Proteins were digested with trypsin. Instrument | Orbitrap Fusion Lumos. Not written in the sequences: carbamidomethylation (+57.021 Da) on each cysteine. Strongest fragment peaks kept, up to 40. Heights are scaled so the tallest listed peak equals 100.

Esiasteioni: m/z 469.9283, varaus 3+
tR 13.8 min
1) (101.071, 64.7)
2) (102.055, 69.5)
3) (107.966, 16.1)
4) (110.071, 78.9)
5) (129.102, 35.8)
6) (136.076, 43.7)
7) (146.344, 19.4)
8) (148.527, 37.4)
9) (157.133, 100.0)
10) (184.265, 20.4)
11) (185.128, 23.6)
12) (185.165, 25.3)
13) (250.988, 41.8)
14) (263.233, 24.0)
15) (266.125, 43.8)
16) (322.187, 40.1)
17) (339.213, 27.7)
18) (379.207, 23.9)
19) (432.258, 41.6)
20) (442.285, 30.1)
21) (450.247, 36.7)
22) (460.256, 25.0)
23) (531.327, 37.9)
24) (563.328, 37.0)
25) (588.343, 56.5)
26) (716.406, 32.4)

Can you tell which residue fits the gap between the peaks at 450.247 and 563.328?
Difference 113.081, in line with leucine or isoleucine (L/I) (residue mass 113.084).

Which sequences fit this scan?
ALHQIEQGVERK (99%)

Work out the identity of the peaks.
157.133 -> a2, 110.071 -> imm. H, 102.055 -> imm. E, 101.071 -> imm. Q, 588.343 -> y5, 266.125 -> int. HQ, 432.258 -> y3, 322.187 -> b3, 531.327 -> y4, 563.328 -> b5, 450.247 -> b4, 129.102 -> y1-H2O, 716.406 -> y6, 379.207 -> int. LHQ, 185.128 -> b2

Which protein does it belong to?
Bromodomain adjacent to zinc finger domain protein 1A (baz1a, Q8UVR5), residues 156 to 167; the same sequence is also encoded elsewhere (other genes: 1).

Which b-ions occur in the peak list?
b2, b3, b4 and b5.

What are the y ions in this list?
y3, y4, y5 and y6.

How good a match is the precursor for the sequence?
Theory gives m/z 469.9283; the error is then 0.0 ppm.